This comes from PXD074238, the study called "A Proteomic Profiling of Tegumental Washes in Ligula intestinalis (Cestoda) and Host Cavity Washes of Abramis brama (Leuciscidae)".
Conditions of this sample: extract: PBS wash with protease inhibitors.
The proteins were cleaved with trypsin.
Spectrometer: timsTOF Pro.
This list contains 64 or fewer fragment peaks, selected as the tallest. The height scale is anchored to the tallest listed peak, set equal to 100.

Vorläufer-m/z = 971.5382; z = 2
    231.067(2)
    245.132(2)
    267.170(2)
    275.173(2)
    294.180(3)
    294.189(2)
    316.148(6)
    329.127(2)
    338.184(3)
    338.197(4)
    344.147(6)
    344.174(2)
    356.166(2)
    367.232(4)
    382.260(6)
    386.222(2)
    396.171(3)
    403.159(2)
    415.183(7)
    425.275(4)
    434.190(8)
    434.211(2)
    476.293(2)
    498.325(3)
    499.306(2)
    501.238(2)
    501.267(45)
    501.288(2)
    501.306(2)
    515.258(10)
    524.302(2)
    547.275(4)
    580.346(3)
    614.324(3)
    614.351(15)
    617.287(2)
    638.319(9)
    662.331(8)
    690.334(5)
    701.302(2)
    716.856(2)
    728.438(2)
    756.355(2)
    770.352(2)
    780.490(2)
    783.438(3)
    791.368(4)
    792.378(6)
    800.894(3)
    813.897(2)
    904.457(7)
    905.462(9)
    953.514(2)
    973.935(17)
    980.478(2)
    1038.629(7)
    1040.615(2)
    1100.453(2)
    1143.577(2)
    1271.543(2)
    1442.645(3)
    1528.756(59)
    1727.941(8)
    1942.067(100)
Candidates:
  TLYHFELPTIIIPEQK (99%)
Mods: none; Calculated monoisotopic mass: 1941.0612 Da; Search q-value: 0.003; Observed mass: 1941.062 Da; Specificity: one end was not made by the enzyme
What each peak is: 275.173 [y2+]; 425.275 [int(LPTI)]; 501.267 [y4+]; 515.258 [b4+]; 614.351 [y5+]; 662.331 [b5+]; 791.368 [b6+]; 904.457 [b7+]; 1038.629 [y9+]; 1727.941 [y14+]; 1942.067 [precursor+]